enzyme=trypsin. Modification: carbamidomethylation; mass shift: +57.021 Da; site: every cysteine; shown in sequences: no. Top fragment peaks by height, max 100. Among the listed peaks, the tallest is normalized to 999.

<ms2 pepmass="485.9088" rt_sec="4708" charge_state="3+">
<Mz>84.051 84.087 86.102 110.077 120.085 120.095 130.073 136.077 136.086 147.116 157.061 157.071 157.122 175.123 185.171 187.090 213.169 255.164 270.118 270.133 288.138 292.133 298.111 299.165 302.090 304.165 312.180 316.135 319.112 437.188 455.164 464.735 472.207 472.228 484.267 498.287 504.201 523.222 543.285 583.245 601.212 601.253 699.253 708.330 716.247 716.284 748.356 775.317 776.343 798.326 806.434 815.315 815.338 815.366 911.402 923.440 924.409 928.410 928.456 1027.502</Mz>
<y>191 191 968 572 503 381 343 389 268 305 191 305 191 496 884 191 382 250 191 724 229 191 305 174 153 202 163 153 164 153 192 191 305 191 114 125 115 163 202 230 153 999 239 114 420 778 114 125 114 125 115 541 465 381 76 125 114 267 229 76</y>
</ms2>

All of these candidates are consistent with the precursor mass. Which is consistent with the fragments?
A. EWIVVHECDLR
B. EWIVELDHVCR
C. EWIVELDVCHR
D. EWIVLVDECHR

Best fit: D
Per candidate, the matched b and y ions number 5 for A, 5 for B, 7 for C and 10 for D.

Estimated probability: 0.99
What each peak is: y4+ = 601.25, y5+ = 716.28, y1+ = 175.12, y6+ = 815.34, b2-H2O+ = 298.11, y3+ = 472.21, y7+ = 928.41, y5-NH3+ = 699.25, y4-H2O+ = 583.25, a2+ = 288.14, y3-NH3+ = 455.16, y7++ = 464.74, y4-H2O++ = 292.13, y2+ = 312.18, b2+ = 316.14, y6-NH3+ = 798.33, y7-NH3+ = 911.40, y8+ = 1027.50